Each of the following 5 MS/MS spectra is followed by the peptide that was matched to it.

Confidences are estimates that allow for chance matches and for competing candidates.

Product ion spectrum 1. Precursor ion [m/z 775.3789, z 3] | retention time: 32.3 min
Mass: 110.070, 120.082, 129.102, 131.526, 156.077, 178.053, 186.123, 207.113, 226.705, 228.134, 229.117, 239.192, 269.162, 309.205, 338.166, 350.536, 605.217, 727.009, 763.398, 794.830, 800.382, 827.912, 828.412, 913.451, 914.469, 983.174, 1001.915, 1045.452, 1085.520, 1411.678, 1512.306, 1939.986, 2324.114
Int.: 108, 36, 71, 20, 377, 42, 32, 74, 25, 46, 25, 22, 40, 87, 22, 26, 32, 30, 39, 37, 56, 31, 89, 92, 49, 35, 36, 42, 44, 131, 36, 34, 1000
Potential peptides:
- GAVEGKEELPDENKSLEETLH (fairly confident)
Calculated mass: 2323.1179 Da | Precursor mass error: -1.3 ppm
Peak identities: 156.077: y1+; 269.162: y2+; 828.412: y7+; 1411.678: y12+; 228.134: b3+; 800.382: b8+; 110.070: immonium H

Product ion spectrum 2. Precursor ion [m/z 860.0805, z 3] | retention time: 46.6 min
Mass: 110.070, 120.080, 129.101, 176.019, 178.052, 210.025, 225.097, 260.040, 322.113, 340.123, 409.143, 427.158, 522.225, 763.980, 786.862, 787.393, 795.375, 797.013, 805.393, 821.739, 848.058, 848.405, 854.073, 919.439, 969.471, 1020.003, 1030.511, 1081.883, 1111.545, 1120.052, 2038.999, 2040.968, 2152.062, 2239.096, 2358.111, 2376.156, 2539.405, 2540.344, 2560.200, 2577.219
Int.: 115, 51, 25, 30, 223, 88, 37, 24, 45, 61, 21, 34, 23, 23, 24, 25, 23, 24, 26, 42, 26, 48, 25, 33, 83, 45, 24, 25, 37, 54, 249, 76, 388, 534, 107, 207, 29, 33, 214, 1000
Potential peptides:
- DSHSLTTNIMEILRGDFSSANNR (fairly confident)
Calculated mass: 2577.2242 Da | Precursor mass error: -1.7 ppm
Peak identities: 795.375: y7+; 805.393: y14++; 2038.999: y18+; 1020.003: y18++; 2152.062: y19+; 2239.096: y20+; 1120.052: y20++; 2376.156: y21+; 821.739: y22+++; 340.123: b3+; 427.158: b4+; 969.471: b9+; 1111.545: y20-NH3++; 322.113: b3-H2O+; 409.143: b4-H2O+; 522.225: b5-H2O+; 854.073: p-H2O+++; 225.097: SH internal; 110.070: immonium H; 120.080: immonium F

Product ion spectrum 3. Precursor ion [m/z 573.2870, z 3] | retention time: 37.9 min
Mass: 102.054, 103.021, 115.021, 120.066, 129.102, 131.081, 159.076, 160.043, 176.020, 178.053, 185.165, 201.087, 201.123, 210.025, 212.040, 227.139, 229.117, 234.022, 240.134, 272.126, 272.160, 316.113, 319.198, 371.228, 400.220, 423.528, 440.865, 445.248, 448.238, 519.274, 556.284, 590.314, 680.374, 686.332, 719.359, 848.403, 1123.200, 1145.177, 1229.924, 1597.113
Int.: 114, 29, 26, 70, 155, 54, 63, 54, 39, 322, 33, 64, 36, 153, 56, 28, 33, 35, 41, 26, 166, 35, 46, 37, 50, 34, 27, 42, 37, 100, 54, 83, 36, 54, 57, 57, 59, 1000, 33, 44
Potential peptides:
- SALVEGEIAEEAAEKAT (confident)
Calculated mass: 1716.8418 Da | Precursor mass error: -1.5 ppm
Peak identities: 120.066: y1+; 319.198: y3+; 448.238: y4+; 519.274: y5+; 590.314: y6+; 719.359: y7+; 848.403: y8+; 159.076: b2+; 272.160: b3+; 371.228: b4+; 686.332: b7+; 102.054: y1-H2O+; 131.081: a2+; 316.113: EGE internal; 400.220: AAEK internal

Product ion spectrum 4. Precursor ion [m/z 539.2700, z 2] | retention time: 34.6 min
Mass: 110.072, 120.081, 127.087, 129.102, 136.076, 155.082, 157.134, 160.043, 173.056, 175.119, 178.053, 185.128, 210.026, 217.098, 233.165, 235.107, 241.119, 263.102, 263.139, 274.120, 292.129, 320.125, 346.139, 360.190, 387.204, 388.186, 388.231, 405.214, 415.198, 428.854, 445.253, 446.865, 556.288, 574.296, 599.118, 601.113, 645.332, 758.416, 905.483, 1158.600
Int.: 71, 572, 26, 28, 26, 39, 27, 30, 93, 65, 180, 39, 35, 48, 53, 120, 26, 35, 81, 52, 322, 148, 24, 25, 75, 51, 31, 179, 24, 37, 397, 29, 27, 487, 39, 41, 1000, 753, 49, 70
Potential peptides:
- GDFLAEGGGVR (confident)
Calculated mass: 1076.5251 Da | Precursor mass error: +0.3 ppm
Peak identities: 175.119: y1+; 388.231: y4+; 445.253: y5+; 574.296: y6+; 645.332: y7+; 758.416: y8+; 905.483: y9+; 173.056: b2+; 320.125: b3+; 556.288: y6-H2O+; 415.198: b4-H2O+; 292.129: a3+; 157.134: LA-CO internal; 185.128: LA internal; 235.107: DF-CO internal; 263.102: DF internal; 120.081: immonium F

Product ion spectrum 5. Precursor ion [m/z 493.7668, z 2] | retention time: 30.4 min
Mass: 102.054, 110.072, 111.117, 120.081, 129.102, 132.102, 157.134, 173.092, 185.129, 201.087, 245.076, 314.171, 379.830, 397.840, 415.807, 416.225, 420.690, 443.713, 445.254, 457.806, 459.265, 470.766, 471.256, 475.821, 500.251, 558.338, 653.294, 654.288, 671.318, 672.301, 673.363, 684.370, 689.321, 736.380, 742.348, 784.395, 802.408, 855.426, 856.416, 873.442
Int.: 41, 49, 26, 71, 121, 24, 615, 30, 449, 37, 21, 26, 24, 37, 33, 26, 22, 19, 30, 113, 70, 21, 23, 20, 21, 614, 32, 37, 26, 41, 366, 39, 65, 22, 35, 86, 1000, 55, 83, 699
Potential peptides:
- LAEDVRGNL (confident)
Calculated mass: 985.5193 Da | Precursor mass error: -0.2 ppm
Peak identities: 132.102: y1+; 459.265: y4+; 558.338: y5+; 673.363: y6+; 802.408: y7+; 873.442: y8+; 185.129: b2+; 314.171: b3+; 684.370: b6+; 855.426: b8+; 784.395: y7-H2O+; 856.416: y8-NH3+; 157.134: a2+; 173.092: AE-CO internal; 201.087: AE internal; 245.076: ED internal; 102.054: immonium E

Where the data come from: The sample was sourced from Homo sapiens. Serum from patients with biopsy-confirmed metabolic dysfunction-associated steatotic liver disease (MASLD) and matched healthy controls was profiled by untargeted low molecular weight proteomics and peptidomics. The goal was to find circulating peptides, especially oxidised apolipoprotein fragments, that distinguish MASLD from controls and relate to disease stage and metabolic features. No enzymatic digestion preceded the measurement of these peptides. Acquisition instrument: Q Exactive.